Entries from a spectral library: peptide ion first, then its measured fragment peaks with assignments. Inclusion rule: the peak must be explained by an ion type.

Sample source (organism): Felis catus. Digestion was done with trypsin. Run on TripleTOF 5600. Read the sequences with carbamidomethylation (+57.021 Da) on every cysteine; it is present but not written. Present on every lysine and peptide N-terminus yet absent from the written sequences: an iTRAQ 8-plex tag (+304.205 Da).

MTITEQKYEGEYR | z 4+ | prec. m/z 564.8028
102.057 18 imm. E
136.075 100 imm. Y
175.118 47 y1
338.187 57 y2
436.264 33 b1
519.291 55 b2-H2O
524.250 31 y4
537.305 33 b2
653.292 31 y5
688.865 15 y8++
816.366 40 y6
Posterior probability: 0.99

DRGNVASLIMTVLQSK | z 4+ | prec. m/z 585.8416
305.210 34 whole tag
420.236 22 b1
451.313 68 y1
459.258 28 b6++
493.768 37 b7-H2O++
538.354 85 y2
559.314 94 b8++
615.847 28 b9++
666.412 16 y3
779.501 22 y4
986.542 37 b7-H2O
987.507 23 b7-NH3
1004.543 72 b7
1099.621 56 b8-H2O
1117.641 50 b8
1118.652 50 b8 M+1
1230.699 14 b9
1361.777 19 b10
1444.799 100 b11-H2O
Posterior probability: 0.99

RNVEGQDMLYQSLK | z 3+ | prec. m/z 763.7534
136.077 27 imm. Y
305.215 12 whole tag
451.319 37 y1
564.397 15 y2
651.428 14 y3
674.349 8 b9++
803.468 9 b4
942.547 8 y5
988.552 6 b6
1086.545 8 b7-NH3
1103.576 100 b7
1234.622 24 b8
1412.745 6 y9-NH3
Posterior probability: 0.99

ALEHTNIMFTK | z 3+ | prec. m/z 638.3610
110.073 75 imm. H
221.102 9 internal-HT-H2O
239.114 9 internal-HT
305.210 24 whole tag
376.250 48 b1
406.733 9 y4-H2O++
451.317 59 y1
489.330 40 b2
552.359 43 y2
618.372 100 b3
699.432 47 y3
755.435 42 b4
830.476 75 y4
838.475 33 b5-H2O
856.482 40 b5
942.529 10 a6
943.558 11 y5
952.516 54 b6-H2O
970.528 81 b6
1055.614 31 a7
1057.613 10 y6
1065.595 14 b7-H2O
1083.606 35 b7
Posterior probability: 0.99

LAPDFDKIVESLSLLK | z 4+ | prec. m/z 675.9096
201.122 12 internal-SL
305.210 38 whole tag
390.309 8 a1
418.297 64 b1
451.316 100 y1
489.330 68 b2
548.329 7 internal-DK
564.396 58 y2
698.417 10 b7++
701.405 19 b4
754.964 11 b8++
764.500 9 y4
804.468 7 b9++
903.509 13 b11-H2O++
907.470 10 internal-PDFDK
963.494 8 b6
1367.799 12 a7
1395.783 43 b7
1508.866 28 b8
1736.999 11 b10
1824.004 9 b11
2007.145 13 b13-NH3
Posterior probability: 0.99